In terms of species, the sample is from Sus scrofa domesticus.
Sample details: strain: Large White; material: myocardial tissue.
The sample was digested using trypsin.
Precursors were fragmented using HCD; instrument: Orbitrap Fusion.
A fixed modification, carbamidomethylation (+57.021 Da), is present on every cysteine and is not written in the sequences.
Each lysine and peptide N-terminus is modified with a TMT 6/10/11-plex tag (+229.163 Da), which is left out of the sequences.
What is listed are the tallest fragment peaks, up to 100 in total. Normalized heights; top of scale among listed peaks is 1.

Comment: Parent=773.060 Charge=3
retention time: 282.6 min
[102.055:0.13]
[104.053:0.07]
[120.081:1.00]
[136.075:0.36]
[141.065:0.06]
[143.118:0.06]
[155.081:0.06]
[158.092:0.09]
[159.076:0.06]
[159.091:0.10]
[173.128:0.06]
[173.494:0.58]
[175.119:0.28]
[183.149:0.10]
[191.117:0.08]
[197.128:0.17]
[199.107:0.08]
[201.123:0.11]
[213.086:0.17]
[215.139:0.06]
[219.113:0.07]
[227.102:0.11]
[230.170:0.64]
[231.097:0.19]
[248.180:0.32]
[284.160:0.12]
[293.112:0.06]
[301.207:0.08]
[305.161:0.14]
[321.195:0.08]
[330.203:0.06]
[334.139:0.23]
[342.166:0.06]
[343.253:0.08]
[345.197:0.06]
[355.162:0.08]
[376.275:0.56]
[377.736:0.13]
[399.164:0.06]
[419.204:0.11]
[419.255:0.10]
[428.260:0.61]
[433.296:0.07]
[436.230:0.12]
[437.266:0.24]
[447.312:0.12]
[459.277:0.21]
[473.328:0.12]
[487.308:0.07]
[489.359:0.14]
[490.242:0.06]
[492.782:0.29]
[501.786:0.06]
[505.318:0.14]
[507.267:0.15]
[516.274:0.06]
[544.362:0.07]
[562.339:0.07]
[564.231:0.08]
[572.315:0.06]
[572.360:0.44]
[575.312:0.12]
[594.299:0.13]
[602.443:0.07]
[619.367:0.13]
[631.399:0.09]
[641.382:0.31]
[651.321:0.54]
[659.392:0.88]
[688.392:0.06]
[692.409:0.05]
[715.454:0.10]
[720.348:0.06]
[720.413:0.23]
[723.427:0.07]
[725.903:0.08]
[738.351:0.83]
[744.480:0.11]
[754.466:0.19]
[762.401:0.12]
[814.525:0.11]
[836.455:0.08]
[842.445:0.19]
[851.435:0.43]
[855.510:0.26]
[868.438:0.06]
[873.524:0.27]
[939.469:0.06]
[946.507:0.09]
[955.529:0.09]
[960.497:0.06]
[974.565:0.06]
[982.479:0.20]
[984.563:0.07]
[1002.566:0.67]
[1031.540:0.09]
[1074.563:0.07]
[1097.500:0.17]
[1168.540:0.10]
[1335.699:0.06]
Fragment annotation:
ion	m/z
E immonium	102.06
M immonium	104.05
F immonium	120.08
internal-GT-H2O	141.07
y1-NH3	158.09
internal-GT	159.08
internal-LS-CO	173.13
y1	175.12
internal-FA-CO	191.12
internal-TL-H2O	197.13
internal-LS	201.12
internal-TE-H2O	213.09
internal-TL	215.14
internal-FA	219.11
cleaved tag	230.17
internal-TE	231.10
b1	301.21
y2-NH3	305.16
internal-FAD	334.14
y4-NH3	419.20
y4	436.23
b3	459.28
y5-NH3	490.24
y5	507.27
a4	544.36
b4	572.36
y6	594.30
a5	631.40
b5-H2O	641.38
y7	651.32
b5	659.39
y8-H2O	720.35
y8	738.35
b6-H2O	754.47
y9	851.44
b7-H2O	855.51
b7	873.52
a8	974.57
y10	982.48
b8-H2O	984.56
b8	1002.57
y11	1097.50
y12	1168.54
b11	1335.70
Candidate peptides:
1) AGTLSITEFADMLSGSAGGFR, 0.99
Theoretical neutral mass: 2316.1623 Da; Intensity explained: 58%; Bonds covered: 16 of 20; Observed mass: 2316.158 Da